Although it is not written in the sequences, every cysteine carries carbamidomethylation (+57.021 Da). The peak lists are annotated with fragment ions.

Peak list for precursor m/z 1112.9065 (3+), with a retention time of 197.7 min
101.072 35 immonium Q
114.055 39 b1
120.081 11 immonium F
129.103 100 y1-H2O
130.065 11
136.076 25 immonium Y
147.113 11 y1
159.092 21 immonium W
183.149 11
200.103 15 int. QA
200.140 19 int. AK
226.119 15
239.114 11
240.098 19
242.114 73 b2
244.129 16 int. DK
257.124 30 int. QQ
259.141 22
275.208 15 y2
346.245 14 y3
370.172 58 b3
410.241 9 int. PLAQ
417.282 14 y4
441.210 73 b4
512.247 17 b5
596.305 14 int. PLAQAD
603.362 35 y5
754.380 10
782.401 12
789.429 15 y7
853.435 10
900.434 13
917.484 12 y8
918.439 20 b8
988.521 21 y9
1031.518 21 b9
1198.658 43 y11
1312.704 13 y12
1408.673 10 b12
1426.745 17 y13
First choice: (ac)-AQQAADKYLYVDKNFINNPLAQADWAAKK (99%)
Modified residues: acetylation on the N-terminus
Molecular formula: C152H230N40O45
Theoretical neutral mass: 3335.6939 Da
Precursor mass error: +1.1 ppm
Bonds covered: 19 of 28
Organism: Homo sapiens

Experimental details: This one is from Homo sapiens. Sample conditions: material: peripheral blood mononuclear cells; treatment: inflammatory stimulation; extract: cytoplasmic protein fraction; method: Q Exactive, shotgun LC-MS/MS. The sample was digested using trypsin. How were the ions fragmented? By HCD.